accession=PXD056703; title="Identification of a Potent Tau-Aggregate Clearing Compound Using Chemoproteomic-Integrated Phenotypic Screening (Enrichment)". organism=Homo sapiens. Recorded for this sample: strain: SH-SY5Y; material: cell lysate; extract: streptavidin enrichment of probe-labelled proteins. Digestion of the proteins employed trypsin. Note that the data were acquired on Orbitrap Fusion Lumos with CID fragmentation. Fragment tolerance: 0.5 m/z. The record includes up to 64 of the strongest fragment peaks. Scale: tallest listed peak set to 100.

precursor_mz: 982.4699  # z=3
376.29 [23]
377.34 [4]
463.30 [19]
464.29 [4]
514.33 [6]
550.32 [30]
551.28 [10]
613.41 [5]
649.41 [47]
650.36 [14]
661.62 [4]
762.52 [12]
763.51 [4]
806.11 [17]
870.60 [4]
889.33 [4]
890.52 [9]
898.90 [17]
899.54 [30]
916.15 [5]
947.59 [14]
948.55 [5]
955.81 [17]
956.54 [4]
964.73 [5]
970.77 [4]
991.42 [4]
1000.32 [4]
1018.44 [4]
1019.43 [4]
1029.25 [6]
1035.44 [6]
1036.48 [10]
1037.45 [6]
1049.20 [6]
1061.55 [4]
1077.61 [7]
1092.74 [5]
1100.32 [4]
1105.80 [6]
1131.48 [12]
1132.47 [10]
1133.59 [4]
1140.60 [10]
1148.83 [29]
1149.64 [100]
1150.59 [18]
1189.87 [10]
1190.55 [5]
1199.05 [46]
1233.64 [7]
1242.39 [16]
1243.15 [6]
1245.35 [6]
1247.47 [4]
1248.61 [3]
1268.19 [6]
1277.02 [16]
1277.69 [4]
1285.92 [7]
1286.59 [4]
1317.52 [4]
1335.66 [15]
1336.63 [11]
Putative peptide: TIELSDDDFLGEC(+57.02)EC(+57.02)TLGQIVSSK(+229.16) (confidence 99%)
Molecular formula: C121[13C]4H202N29[15N]O47S2
Explained intensity: 66%
Bonds covered: 12 of 23
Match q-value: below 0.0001
Taxon: Homo sapiens
Measured neutral mass: 2944.388 Da
Order not fixed by the main ion series: T1-D8, C13-L17
Matched peaks: y1 at 376.29 | y2 at 463.30 | y3 at 550.32 | y4 at 649.41 | y5 at 762.52 | y6 at 890.52 | y7 at 947.59 | y12^2 at 806.11 | y13^2 at 870.60 | y14^2 at 898.90 | y15^2 at 955.81 | y16^2 at 1029.25 | b8 at 889.33 | b9 at 1036.48 | b10 at 1149.64 | b12 at 1335.66 | b20^2 at 1148.83 | b22^2 at 1242.39 | b9-18 at 1018.44 | b10-18 at 1131.48 | y1+i at 377.34 | y2+i at 464.29 | y3+i at 551.28 | y4+i at 650.36 | y5+i at 763.51 | y7+i at 948.55 | b9+i at 1037.45 | b10-18+i at 1132.47 | b10+i at 1150.59 | b12+i at 1336.63